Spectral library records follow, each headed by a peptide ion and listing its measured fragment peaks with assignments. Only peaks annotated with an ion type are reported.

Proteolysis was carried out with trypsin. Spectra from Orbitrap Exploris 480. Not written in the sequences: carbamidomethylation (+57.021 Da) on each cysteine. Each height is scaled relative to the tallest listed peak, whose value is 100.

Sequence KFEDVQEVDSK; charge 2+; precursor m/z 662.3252
120.081, 17 "F immonium" / 129.102, 100 "y1-H2O" / 130.086, 16 "y1-NH3" / 147.113, 30 "y1" / 234.145, 30 "y2" /
276.172, 7 "b2" / 349.173, 12 "y3" / 448.240, 14 "y4" / 559.273, 7 "y5-H2O" / 577.286, 9 "y5" /
653.816, 10 "prec-NH3^2" / 804.420, 10 "y7" / 1048.482, 28 "y9" / 1090.512, 27 "b9" / 1195.558, 16 "y10"
Confidence: 99%

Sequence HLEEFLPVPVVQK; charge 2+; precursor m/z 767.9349
110.071, 43 "H immonium" / 120.081, 8 "F immonium" / 129.102, 14 "y1-H2O" / 147.113, 11 "y1" / 169.133, 13 "internal PV-CO" /
197.128, 22 "internal PV" / 223.156, 43 "a2" / 228.134, 9 "internal VQ" / 251.151, 54 "b2" / 257.161, 12 "y2-H2O" /
258.145, 20 "y2-NH3" / 275.172, 15 "y2" / 296.197, 15 "internal VPV" / 362.182, 17 "b3-H2O" / 374.240, 24 "y3" /
380.193, 9 "b3" / 393.250, 7 "internal PVPV" / 424.255, 14 "internal PVVQ" / 492.318, 6 "internal PVPVV" / 509.235, 15 "b4" /
570.361, 100 "y5" / 628.310, 10 "a5" / 656.303, 34 "b5" / 751.372, 6 "b6-H2O" / 866.440, 17 "b7" /
879.565, 14 "y8" / 937.516, 10 "a8" / 965.510, 72 "b8" / 1026.635, 8 "y9" / 1062.566, 7 "b9" /
1155.677, 11 "y10" / 1161.641, 11 "b10" / 1260.708, 7 "b11" / 1284.718, 46 "y11" / 1397.808, 12 "y12" /
1534.866, 28 "prec"
Confidence: 99%